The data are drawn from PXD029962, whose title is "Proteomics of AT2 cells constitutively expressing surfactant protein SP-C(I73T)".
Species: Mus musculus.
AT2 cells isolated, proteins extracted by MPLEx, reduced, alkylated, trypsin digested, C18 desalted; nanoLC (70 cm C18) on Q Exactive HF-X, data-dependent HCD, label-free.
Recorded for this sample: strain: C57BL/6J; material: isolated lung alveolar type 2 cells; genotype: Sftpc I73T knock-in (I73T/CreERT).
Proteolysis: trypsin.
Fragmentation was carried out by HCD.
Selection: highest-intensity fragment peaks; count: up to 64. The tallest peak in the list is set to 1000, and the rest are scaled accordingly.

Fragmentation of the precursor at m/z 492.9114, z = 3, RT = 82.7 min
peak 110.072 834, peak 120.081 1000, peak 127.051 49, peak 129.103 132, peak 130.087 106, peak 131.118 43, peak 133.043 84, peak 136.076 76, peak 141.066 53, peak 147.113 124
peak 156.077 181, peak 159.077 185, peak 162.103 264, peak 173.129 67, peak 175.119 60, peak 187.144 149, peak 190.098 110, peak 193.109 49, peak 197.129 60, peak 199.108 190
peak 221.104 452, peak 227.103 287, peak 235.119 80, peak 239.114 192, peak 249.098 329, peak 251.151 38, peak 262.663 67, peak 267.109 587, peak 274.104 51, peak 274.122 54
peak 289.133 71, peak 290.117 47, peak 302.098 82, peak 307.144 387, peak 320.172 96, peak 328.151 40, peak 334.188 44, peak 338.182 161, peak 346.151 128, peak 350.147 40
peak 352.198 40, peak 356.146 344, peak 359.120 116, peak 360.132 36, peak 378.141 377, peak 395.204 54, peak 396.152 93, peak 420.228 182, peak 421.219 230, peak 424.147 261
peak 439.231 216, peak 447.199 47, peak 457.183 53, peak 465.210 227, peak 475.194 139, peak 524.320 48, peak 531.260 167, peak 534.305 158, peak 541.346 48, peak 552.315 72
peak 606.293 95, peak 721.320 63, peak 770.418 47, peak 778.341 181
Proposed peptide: SLHTLFGDE(+57.02)LC(+57.02)K (likely); or SLHTLFGD(+57.02)ELC(+57.02)K (long shot)
From protein: Albumin (ALB, P02769) | Species: Bos taurus | Measured neutral mass: 1475.712 Da
Peak assignments for the leading candidate:
mz,ion
120.081,Imm-F
110.072,Imm-H
307.144,y2
421.219,b4-H2O
439.231,b4
420.228,y3
778.341,y6
338.182,b3
534.305,b5-H2O
129.103,y1-H2O
147.113,y1
359.120,int. GDE(+57.02)
130.087,y1-NH3
320.172,b3-H2O
606.293,y4
133.043,Imm-C(cam)
552.315,b5
289.133,y2-H2O
173.129,a2
721.320,y5
524.320,a5
290.117,y2-NH3
334.188,int. LHT-H2O
352.198,int. LHT